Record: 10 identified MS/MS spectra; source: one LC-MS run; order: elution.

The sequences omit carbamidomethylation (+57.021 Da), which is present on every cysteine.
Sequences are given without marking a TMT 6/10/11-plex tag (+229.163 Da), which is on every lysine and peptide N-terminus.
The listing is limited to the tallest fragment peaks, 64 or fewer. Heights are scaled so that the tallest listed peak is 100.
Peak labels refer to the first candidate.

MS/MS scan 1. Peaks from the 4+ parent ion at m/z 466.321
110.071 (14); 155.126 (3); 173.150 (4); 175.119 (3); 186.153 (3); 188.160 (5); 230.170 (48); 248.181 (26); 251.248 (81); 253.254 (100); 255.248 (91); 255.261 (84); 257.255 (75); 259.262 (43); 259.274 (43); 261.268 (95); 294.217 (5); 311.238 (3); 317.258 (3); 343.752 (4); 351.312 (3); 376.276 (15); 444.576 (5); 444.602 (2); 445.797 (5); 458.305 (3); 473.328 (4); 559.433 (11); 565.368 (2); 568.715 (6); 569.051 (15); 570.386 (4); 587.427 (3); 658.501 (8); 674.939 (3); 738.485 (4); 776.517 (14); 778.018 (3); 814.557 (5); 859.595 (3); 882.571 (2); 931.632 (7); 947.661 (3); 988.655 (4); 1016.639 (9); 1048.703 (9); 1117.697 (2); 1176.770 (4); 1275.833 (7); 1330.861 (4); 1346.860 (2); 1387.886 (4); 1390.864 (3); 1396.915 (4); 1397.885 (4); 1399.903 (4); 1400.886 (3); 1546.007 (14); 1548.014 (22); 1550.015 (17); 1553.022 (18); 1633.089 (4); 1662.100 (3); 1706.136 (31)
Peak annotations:
376.28  y1 +K
947.66  y4 +TLK
1048.70  y5 +T
1176.77  y6 +Q
1275.83  y7 +V
587.43  b1 +K
294.22  b1++
343.75  b2++ +V
814.56  b3 +Q
458.31  b4++ +T
1016.64  b5 +T
565.37  b6++ +L
559.43  a1
658.50  a2
988.66  a5
931.63  p++
230.17  cleaved tag
What it could be:
1) KVQTTLKK	0.90
Elemental formula: C74[13C]16H160N16[15N]4O20 | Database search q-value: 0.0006

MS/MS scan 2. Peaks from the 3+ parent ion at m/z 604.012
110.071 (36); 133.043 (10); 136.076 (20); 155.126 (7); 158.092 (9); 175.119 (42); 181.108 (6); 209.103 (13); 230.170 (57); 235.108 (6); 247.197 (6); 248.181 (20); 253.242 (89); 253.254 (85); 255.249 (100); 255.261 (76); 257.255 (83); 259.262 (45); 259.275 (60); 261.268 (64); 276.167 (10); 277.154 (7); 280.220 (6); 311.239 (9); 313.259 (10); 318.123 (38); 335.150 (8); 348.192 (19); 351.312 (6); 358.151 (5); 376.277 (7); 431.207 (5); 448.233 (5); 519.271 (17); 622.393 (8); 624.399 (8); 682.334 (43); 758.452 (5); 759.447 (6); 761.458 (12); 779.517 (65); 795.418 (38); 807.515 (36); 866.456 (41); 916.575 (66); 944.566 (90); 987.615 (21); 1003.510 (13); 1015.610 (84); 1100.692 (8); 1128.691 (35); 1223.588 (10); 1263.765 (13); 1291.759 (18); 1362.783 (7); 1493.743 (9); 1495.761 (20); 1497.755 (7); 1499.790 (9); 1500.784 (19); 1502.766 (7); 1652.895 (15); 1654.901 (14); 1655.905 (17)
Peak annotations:
175.12  y1 +R
335.15  y2 +C
448.23  y3 +I
519.27  y4 +A
682.33  y5 +Y
795.42  y6 +I
866.46  y7 +A
1003.51  y8 +H
1223.59  y10 +GY
807.52  b3 +KGY
944.57  b4 +H
1015.61  b5 +A
1128.69  b6 +I
1291.76  b7 +Y
1362.78  b8 +A
158.09  y1-NH3
318.12  y2-NH3
431.21  y3-NH3
779.52  a3
916.58  a4
987.62  a5
1100.69  a6
1263.77  a7
348.19  internal AIY
358.15  internal GYH
110.07  Imm-H
133.04  Imm-C(cam)
136.08  Imm-Y
230.17  cleaved tag
What it could be:
1) KGYHAIYAICR	0.99
Elemental formula: C77[13C]8H134N20[15N]2O19S | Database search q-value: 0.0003

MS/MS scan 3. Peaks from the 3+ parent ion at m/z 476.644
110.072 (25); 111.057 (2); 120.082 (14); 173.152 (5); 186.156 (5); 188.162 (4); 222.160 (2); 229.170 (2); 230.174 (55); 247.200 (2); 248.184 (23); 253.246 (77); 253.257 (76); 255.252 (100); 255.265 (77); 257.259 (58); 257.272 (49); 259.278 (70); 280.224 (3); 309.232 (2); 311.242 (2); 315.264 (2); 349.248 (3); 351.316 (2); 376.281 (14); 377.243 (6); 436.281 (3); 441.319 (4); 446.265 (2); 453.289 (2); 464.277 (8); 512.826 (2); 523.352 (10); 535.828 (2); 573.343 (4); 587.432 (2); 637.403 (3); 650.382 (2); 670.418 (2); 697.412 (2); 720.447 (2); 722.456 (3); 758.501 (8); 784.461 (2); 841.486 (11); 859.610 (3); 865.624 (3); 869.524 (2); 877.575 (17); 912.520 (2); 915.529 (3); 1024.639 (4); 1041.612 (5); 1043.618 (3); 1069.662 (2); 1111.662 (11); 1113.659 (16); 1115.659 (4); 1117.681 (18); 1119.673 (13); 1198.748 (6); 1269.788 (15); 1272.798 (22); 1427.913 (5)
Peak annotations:
376.28  y1 +K
523.35  y2 +F
670.42  y3 +F
784.46  y5 +GG
841.49  y6 +G
587.43  b1 +K
758.50  b4 +GGG
453.29  b5++ +F
1427.91  p
120.08  Imm-F
230.17  cleaved tag
What it could be:
1) KGGGFFK	0.90
Elemental formula: C60[13C]12H113N12[15N]3O14 | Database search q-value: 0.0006

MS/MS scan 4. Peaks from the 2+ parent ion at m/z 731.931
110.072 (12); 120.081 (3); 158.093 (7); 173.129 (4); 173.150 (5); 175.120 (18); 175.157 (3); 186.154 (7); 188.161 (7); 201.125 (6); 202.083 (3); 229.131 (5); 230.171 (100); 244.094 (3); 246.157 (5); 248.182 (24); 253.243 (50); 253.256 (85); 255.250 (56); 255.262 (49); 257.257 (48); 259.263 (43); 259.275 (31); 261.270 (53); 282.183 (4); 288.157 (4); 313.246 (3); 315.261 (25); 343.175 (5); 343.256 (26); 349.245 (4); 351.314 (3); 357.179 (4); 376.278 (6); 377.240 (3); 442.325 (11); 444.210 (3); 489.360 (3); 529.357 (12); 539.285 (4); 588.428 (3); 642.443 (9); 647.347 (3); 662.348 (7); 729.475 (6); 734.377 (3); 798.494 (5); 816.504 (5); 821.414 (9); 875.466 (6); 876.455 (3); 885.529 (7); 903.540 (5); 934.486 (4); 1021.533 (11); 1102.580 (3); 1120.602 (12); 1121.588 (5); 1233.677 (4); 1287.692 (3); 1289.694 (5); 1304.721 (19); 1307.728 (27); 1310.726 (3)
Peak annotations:
175.12  y1 +R
246.16  y2 +A
647.35  y6
734.38  y7 +S
821.41  y8 +S
1021.53  y10 +SL
1120.60  y11 +V
343.26  b1 +I
442.33  b2 +V
529.36  b3 +S
642.44  b4 +L
729.48  b5 +S
816.50  b6 +S
903.54  b7 +S
158.09  y1-NH3
229.13  y2-NH3
343.18  y3-NH3
798.49  b6-H2O
885.53  b7-H2O
315.26  a1
288.16  internal SLS
230.17  cleaved tag
What it could be:
1) IVSLSSSLSNAR	0.99
Elemental formula: C59[13C]4H112N17[15N]O21 | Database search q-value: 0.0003

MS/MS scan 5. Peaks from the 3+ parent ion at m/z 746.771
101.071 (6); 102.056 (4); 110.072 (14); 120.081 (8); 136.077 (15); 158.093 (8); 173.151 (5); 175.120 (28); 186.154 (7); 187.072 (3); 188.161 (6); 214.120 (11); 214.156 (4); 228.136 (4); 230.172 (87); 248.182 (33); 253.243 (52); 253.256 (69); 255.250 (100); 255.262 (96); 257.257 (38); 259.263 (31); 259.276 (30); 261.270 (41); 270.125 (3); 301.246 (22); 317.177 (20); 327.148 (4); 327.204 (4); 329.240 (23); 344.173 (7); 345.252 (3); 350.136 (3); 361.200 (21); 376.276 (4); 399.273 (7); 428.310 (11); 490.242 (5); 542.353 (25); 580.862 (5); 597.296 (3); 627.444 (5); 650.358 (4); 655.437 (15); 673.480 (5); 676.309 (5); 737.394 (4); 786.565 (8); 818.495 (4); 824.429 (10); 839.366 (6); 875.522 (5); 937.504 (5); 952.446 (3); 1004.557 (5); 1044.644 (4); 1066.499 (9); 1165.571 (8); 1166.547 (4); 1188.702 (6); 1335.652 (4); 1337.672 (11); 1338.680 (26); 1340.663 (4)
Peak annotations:
175.12  y1 +R
650.36  y6
737.39  y7 +S
824.43  y8 +S
937.50  y9 +I
1044.64  b5
1188.70  b7 +GS
158.09  y1-NH3
317.18  y6-NH3++
399.27  b3-NH3++
673.48  a2
786.57  a3
102.06  Imm-E
120.08  Imm-F
230.17  cleaved tag
What it could be:
1) KNIETGSIISSFAVGTR	0.90
Elemental formula: C93[13C]8H170N24[15N]2O30 | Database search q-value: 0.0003

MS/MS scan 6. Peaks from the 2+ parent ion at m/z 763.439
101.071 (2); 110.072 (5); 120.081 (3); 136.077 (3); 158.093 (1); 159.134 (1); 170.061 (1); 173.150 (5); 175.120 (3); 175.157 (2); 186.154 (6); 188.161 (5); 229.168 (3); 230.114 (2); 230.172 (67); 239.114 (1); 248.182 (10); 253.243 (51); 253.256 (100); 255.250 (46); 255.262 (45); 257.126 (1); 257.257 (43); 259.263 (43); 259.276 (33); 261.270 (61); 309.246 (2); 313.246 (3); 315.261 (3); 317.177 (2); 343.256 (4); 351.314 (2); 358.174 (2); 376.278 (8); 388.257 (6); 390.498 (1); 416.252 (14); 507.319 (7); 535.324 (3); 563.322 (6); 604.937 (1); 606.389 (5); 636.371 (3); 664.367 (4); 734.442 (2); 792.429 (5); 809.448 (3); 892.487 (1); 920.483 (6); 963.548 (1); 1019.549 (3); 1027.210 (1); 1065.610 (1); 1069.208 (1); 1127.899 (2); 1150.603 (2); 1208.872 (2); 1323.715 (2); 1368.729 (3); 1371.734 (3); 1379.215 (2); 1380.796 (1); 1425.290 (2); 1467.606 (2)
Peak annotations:
376.28  y1 +K
507.32  y2 +M
606.39  y3 +V
734.44  y4 +Q
963.55  y6 +TQ
416.25  b1 +W
563.32  b2 +F
664.37  b3 +T
792.43  b4 +Q
920.48  b5 +Q
1019.55  b6 +V
1150.60  b7 +M
388.26  a1
535.32  a2
636.37  a3
892.49  a5
101.07  Imm-Q
120.08  Imm-F
230.17  cleaved tag
What it could be:
1) WFTQQVMK	0.90
Elemental formula: C66[13C]8H114N14[15N]2O16S | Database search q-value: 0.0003

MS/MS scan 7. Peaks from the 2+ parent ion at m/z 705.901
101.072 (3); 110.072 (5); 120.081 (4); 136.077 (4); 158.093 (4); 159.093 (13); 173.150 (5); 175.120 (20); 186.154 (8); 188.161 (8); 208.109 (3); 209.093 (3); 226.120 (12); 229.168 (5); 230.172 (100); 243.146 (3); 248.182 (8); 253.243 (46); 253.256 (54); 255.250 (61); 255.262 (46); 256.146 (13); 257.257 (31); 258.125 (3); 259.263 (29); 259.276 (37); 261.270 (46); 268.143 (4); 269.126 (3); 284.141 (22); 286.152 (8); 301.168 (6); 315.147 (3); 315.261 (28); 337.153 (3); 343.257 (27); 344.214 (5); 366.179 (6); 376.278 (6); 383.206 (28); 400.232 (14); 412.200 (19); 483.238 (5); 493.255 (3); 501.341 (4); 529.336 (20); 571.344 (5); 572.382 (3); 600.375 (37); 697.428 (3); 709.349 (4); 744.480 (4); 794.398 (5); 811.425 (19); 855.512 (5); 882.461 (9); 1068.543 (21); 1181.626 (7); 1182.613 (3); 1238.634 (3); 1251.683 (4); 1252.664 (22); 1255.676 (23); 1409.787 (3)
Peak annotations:
175.12  y1 +R
400.23  y3 +PQ
811.43  y6 +PWQ
882.46  y7 +A
1068.54  y8 +W
343.26  b1 +I
529.34  b2 +W
600.38  b3 +A
697.43  b4 +P
158.09  y1-NH3
286.15  y2-NH3
383.21  y3-NH3
794.40  y6-NH3
315.26  a1
501.34  a2
572.38  a3
412.20  internal PWQ
483.24  internal APWQ
101.07  Imm-Q
159.09  Imm-W
230.17  cleaved tag
What it could be:
1) IWAPWQPQR	0.99
Elemental formula: C65[13C]4H100N17[15N]O14 | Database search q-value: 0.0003

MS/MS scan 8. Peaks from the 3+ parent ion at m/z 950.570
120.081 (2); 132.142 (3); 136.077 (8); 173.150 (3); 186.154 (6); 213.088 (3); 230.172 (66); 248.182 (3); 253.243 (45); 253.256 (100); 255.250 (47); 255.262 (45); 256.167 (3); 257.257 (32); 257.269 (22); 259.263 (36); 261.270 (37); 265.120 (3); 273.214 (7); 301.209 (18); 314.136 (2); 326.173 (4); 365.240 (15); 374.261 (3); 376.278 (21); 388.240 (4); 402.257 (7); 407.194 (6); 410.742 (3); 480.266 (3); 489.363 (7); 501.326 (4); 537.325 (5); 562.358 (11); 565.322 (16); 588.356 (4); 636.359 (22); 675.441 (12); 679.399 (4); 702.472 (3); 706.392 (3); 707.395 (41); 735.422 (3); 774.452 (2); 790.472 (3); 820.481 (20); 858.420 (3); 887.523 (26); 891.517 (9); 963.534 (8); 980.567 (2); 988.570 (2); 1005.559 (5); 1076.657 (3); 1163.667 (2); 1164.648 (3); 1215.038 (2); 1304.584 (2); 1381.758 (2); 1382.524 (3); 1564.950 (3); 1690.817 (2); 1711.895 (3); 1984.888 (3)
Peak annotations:
376.28  y1 +K
489.36  y2 +L
702.47  y4 +NV
1076.66  y7 +FNL
301.21  b1 +A
388.24  b2 +S
501.33  b3 +L
588.36  b4 +S
735.42  b5 +F
963.53  b7 +ID
887.52  b12++
273.21  a1
120.08  Imm-F
230.17  cleaved tag
What it could be:
1) ASLSFIDKPEVQFNLNVLK	0.90
Elemental formula: C124[13C]12H220N27[15N]3O35 | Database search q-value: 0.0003

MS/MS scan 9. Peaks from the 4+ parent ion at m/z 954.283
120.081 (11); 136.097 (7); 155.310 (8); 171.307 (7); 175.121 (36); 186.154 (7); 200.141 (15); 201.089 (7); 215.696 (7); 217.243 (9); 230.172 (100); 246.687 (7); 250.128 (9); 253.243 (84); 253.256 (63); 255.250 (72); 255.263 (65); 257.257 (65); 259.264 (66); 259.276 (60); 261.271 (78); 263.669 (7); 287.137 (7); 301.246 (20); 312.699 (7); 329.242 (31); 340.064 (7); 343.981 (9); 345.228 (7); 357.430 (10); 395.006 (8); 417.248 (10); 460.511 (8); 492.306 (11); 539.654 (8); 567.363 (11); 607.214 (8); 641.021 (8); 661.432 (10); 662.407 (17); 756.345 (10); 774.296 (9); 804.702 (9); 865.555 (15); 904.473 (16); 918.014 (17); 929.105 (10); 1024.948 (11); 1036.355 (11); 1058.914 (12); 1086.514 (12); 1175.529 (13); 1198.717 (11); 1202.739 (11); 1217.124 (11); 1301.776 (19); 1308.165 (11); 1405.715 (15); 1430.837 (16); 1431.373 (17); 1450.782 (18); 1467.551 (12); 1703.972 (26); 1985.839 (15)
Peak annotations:
175.12  y1 +R
417.25  y3 +LE
1430.84  y11
329.24  b1 +V
492.31  b2 +Y
662.41  b4 +GL
567.36  b6++ +KN
1703.97  b11
918.01  b12++ +M
287.14  y2-NH3
301.25  a1
120.08  Imm-F
230.17  cleaved tag
What it could be:
1) VYGLKNIQAEEMVEFSSGLKGMALNLER	0.90
Elemental formula: C161[13C]12H284N39[15N]3O49S2 | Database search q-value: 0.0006

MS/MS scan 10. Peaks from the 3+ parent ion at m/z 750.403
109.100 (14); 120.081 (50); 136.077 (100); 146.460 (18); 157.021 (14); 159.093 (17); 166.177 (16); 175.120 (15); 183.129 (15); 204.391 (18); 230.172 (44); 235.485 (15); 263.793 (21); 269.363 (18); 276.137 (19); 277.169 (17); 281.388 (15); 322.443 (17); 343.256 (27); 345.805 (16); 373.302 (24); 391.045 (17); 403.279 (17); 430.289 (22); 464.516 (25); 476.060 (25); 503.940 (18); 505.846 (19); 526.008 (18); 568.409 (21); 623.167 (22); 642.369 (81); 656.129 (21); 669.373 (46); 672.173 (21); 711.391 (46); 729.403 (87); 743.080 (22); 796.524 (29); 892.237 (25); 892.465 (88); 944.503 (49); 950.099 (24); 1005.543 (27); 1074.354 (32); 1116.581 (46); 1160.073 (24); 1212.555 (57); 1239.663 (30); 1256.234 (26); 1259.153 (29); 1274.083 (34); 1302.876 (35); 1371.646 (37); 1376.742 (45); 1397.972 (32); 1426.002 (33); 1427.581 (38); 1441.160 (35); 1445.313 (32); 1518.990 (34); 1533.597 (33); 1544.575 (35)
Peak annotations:
175.12  y1 +R
669.37  y5
944.50  y7 +FQ
1116.58  y9 +TA
343.26  b1 +L
430.29  b2 +S
642.37  b4 +PD
729.40  b5 +S
892.47  b6 +Y
1005.54  b7 +I
711.39  b5-H2O
120.08  Imm-F
136.08  Imm-Y
230.17  cleaved tag
What it could be:
1) LSPDSYIQTAFQLAFYR	0.99
Elemental formula: C103[13C]4H158N23[15N]O29 | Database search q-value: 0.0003

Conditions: Material from Mytilus galloprovincialis was analysed. Conditions of this sample: material: oocytes; multiplexed conditions: seawater control, DMSO 1.5 M, ethylene glycol 1.5 M, each cryoprotectant with flash freezing or monitored slow freezing; fraction: 8. Digestion enzyme: trypsin. The measurements were made on LTQ Orbitrap Elite.